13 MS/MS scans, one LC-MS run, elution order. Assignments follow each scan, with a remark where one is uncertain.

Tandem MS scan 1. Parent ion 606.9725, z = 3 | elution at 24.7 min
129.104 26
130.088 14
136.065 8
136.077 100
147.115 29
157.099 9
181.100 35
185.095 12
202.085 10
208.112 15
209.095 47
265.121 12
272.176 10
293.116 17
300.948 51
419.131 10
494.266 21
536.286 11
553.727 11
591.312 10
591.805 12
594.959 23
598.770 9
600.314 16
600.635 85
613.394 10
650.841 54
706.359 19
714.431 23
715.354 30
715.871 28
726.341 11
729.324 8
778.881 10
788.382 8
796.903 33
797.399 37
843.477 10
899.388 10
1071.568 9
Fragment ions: y1-H2O (129.104); y1-NH3 (130.088); Y immonium (136.077); y1 (147.115); b2-H2O (208.112); b2-NH3 (209.095); YE-CO internal (265.121); YE internal (293.116); y9++ (536.286); y10-H2O++ (591.312); y10-NH3++ (591.805); y10++ (600.314); p-H2O+++ (600.635); y5 (613.394); y11++ (650.841); y12-H2O++ (706.359); y6 (714.431); y12++ (715.354); b6-H2O (729.324); y13-NH3++ (788.382); y13++ (796.903); y13++ isotope (797.399); y7 (843.477); y9 (1071.568)
Interpretation: QPYETQNNETNRPVK with an M+1 precursor
Estimated confidence: near certain, 99%

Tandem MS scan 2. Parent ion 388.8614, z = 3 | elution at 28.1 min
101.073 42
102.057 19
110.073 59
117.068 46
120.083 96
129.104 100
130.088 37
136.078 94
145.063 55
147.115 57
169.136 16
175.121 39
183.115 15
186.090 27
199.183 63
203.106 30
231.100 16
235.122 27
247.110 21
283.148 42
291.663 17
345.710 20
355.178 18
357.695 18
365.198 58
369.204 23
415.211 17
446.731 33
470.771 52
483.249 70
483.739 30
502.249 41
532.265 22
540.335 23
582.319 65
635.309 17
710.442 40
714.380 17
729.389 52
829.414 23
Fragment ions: Q immonium (101.073); H immonium (110.073); a2 (117.068); F immonium (120.083); Y immonium (136.078); b2 (145.063); y1 (175.121); GQ internal (186.090); y4-NH3++ (283.148); y4++ (291.663); y5++ (365.198); y2 (369.204); y6++ (446.731); y3 (483.249); y7-NH3++ (502.249); y4 (582.319); y5 (729.389)
Interpretation: SGQYFVNH[+57.0215]R
Estimated confidence: very likely, 90%

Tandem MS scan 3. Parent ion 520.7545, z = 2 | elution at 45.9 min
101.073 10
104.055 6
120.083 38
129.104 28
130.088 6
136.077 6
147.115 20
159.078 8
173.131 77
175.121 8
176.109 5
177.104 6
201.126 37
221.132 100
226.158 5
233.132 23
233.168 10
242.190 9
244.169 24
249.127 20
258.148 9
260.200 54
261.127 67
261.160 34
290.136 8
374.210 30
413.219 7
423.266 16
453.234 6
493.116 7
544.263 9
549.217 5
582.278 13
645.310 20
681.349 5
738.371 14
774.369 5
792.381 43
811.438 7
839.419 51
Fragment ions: M immonium (104.055); F immonium (120.083); y1-H2O (129.104); y1-NH3 (130.088); y1 (147.115); a2 (221.132); y2-H2O (226.158); y2 (244.169); b2 (249.127); y4 (544.263); FTM[+31.9898]H internal (549.217); y5 (645.310); y6-H2O (774.369); y6 (792.381)
Interpretation: TFFTM[+31.9898]HPK
Estimated confidence: likely, 65%
Other possibilities: other (long shot, 35%)

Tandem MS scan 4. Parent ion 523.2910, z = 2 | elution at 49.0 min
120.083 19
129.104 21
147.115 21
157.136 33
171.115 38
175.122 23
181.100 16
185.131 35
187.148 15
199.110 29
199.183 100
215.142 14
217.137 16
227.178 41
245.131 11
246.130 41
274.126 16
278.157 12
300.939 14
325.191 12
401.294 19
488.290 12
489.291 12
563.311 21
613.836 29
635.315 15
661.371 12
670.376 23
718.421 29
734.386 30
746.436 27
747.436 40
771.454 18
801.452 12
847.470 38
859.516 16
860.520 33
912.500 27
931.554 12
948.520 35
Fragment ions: y1-H2O (129.104); y1 (147.115); a2 (171.115); b2-H2O (181.100); b2 (199.110); y2 (278.157); y5 (635.315); y6 (734.386); y7 (847.470); y8 (948.520)
Interpretation: PTIVEEVMK
Estimated confidence: near certain, 99%

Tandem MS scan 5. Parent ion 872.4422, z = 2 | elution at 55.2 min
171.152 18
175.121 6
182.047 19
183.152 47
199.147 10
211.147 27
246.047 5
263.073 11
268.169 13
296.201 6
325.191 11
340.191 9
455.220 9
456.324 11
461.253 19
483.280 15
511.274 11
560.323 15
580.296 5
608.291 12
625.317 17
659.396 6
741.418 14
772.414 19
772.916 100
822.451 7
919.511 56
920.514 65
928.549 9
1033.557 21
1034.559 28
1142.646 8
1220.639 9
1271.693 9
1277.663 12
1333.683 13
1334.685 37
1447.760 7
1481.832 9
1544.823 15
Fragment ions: b2 (263.073); y4 (456.324); y13++ (741.418); y8 (928.549); y10 (1142.646); y11 (1271.693); y13 (1481.832)
Interpretation: DM[+15.9949]PLEDVEIETPLVK
Estimated confidence: likely, 65%
Other possibilities: other (long shot, 35%)

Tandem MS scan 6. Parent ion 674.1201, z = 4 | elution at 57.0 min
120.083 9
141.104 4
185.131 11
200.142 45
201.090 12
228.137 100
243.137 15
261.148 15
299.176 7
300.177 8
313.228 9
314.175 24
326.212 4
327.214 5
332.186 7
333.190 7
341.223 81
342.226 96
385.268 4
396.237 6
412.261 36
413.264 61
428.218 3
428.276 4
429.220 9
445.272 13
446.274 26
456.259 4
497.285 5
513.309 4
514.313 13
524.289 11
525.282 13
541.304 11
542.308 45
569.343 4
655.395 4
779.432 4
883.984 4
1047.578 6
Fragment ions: none
Interpretation: unassigned

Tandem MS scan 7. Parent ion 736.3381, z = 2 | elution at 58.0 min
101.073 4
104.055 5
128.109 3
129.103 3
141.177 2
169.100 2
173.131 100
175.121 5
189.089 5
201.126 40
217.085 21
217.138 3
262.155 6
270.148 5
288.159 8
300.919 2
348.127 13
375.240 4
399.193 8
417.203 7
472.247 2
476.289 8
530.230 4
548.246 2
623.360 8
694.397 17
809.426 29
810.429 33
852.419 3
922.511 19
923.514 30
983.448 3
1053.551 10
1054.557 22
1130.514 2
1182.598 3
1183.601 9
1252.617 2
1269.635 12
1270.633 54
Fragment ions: M immonium (104.055); y1 (175.121); y7 (983.448); y8 (1130.514)
Interpretation: GDPAFMSFWQER with an M+1 precursor
Estimated confidence: toss-up, 55%
Other possibilities: other (toss-up, 45%)

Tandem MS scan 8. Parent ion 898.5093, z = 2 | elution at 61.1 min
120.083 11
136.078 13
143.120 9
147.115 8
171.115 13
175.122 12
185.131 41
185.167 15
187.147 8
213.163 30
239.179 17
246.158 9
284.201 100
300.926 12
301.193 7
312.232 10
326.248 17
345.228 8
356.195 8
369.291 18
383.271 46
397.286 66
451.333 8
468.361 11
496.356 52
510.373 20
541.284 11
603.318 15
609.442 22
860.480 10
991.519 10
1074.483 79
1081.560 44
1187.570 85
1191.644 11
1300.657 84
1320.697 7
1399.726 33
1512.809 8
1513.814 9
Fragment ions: AV-CO internal (143.120); AV internal (171.115); y1 (175.122); b2 (185.131); VL-CO internal (185.167); VL internal (213.163); y2 (246.158); b3 (284.201); VLV internal (312.232); LVL internal (326.248); y3 (345.228); a4 (369.291); AVLV internal (383.271); b4 (397.286); a5 (468.361); b5 (496.356); y5 (603.318); b6 (609.442); y10 (1074.483); y11 (1187.570); y12 (1300.657); y13 (1399.726); y14 (1512.809); y14 isotope (1513.814)
Interpretation: IAVLVLLDGTTD[-18.0106]EEVAR
Estimated confidence: long shot, 20%
Other possibilities: IAVLVLLD[-18.0106]GTTDEEVAR (long shot, 20%); IAVLVLLDGT[-18.0106]TDEEVAR (long shot, 20%); IAVLVLLDGTT[-18.0106]DEEVAR (long shot, 20%)

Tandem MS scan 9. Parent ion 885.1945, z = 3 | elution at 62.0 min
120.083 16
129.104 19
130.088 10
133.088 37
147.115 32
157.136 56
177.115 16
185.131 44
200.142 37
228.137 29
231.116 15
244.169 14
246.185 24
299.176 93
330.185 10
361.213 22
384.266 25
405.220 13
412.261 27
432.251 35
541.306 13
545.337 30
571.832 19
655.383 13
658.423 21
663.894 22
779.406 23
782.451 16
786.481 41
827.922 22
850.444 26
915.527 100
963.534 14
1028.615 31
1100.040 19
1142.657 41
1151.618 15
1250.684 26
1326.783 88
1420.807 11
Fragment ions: y1-H2O (129.104); y1-NH3 (130.088); y1 (147.115); a2 (157.136); b2 (185.131); y2 (246.185); b3 (299.176); a4 (384.266); b4 (412.261); b5 (541.306); b7 (782.451)
Interpretation: ALNIEQIIADLKVSTVLELNDLVK with an M+2 precursor
Estimated confidence: very likely, 85%
Other possibilities: other (long shot, 15%)

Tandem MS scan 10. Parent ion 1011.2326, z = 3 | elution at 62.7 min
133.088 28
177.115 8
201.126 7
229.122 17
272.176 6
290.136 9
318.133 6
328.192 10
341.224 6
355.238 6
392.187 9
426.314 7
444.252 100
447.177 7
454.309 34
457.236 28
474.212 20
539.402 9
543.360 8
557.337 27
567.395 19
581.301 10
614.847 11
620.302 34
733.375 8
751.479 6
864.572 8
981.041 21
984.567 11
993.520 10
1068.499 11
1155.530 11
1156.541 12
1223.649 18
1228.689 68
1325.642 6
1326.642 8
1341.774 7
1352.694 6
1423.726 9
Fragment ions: y11++ (614.847); b9 (1068.499); y11 (1228.689); y12 (1341.774)
Interpretation: EINNLSYAYPKQAPVLNRINLTIEAGK with an M+2 precursor
Estimated confidence: long shot, 35%
Other possibilities: other (likely, 65%)

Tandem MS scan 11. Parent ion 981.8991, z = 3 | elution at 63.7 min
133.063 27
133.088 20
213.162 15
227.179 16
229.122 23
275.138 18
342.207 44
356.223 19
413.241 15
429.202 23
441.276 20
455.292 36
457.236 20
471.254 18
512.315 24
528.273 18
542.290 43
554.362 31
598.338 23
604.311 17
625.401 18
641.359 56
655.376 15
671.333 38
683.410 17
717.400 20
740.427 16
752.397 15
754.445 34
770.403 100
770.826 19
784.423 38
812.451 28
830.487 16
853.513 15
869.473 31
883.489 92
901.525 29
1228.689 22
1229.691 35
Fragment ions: b2 (229.122); b3 (342.207); b4 (455.292); b5 (554.362); b6 (683.410)
Interpretation: DILIVEDIIDSGRTLAYLVDLFKYR with an M+3 precursor
Estimated confidence: toss-up, 40%
Other possibilities: DLLIVEDIIDSGRTLAYLVDLFKYR with an M+3 precursor (long shot, 15%); other (toss-up, 45%)

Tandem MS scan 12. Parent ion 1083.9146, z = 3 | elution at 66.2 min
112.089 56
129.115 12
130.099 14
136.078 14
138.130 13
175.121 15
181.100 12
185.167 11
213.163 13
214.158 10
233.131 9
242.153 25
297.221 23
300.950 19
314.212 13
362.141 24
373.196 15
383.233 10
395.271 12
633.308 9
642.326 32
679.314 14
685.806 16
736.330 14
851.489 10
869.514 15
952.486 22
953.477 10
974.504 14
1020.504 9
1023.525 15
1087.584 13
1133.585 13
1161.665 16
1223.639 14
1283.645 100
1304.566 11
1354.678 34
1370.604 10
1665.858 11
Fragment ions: R-NH3 immonium (112.089); R immonium (129.115); Y immonium (136.078); y1 (175.121); a2 (185.167); b2 (213.163); b3 (314.212); PTLA internal (383.233); b4-H2O (395.271); y11++ (642.326); b8 (869.514); y8 (952.486); y9 (1023.525); y11 (1283.645); y12 (1354.678); y15 (1665.858)
Interpretation: LVTVLDDLIEEQTNPTLAPYAGDYEVTLR with an M+1 precursor
Estimated confidence: very likely, 85%
Other possibilities: other (long shot, 15%)

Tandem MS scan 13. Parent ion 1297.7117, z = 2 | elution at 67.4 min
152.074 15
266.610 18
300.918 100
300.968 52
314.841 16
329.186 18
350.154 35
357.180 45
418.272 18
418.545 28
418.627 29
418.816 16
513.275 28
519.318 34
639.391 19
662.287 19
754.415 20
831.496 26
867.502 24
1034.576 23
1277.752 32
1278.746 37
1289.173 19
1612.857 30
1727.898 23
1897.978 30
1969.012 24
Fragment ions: a4 (329.186); b4 (357.180); y4 (418.272); b6 (513.275); y5 (519.318); b9 (754.415); y8 (831.496); b10 (867.502); p-NH3++ (1289.173); y16 (1612.857); y17 (1727.898); y19 (1897.978); y20 (1969.012)
Interpretation: AGEVVGIAGIDGN[-17.0265]GQSELIQAITGLTK
Estimated confidence: long shot, 25%
Other possibilities: AGEVVGIAGIDGNGQ[-17.0265]SELIQAITGLTK (long shot, 10%); other (likely, 65%)

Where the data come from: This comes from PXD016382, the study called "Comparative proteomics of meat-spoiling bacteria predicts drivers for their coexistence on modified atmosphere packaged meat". Sample details: material: bacterial cells; medium: meat simulation medium; time: exponential growth phase. Protease used: trypsin. Instrument: Q Exactive HF-X (fragmentation by HCD).